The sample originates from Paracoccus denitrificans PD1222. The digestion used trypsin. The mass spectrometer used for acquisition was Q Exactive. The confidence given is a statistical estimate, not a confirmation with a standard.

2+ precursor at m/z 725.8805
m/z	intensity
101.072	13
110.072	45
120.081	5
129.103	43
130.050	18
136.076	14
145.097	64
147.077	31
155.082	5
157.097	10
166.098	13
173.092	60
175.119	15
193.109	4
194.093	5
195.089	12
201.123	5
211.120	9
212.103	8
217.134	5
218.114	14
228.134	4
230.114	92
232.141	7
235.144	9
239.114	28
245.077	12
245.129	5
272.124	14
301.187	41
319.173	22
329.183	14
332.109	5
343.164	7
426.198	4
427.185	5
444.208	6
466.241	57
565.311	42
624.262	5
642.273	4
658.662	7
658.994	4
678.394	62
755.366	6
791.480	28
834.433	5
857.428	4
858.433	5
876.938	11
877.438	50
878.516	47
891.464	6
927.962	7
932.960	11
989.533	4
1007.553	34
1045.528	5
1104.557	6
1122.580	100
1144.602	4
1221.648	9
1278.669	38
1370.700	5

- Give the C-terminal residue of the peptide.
  That is arginine (R).

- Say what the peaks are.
  175.119 y(1) +R; 232.141 y(2) +G; 319.173 y(3) +S; 466.241 y(4) +F; 565.311 y(5) +V; 678.394 y(6) +L; 791.480 y(7) +I; 878.516 y(8) +S; 1007.553 y(9) +E; 1122.580 y(10) +D; 1221.648 y(11) +V; 1278.669 y(12) +G; 173.092 b(2) +TA; 230.114 b(3) +G; 329.183 b(4) +V; 444.208 b(5) +D; 155.082 b(2)-H2O; 212.103 b(3)-H2O; 426.198 b(5)-H2O; 642.273 b(7)-H2O; 145.097 a(2); 301.187 a(4); 129.103 internal GV-CO; 157.097 internal GV; 201.123 internal SI; 228.134 internal AGV; 245.077 internal DE; 272.124 internal GVD; 332.109 internal DES; 343.164 internal AGVD; 120.081 imm. F

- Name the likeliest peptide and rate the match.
  1) TAGVDESILVFSGR (99%)

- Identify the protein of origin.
  Dihydroxy-acid dehydratase (ilvD, A1B673), residues 439 to 452.

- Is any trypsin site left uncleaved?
  Count: 0.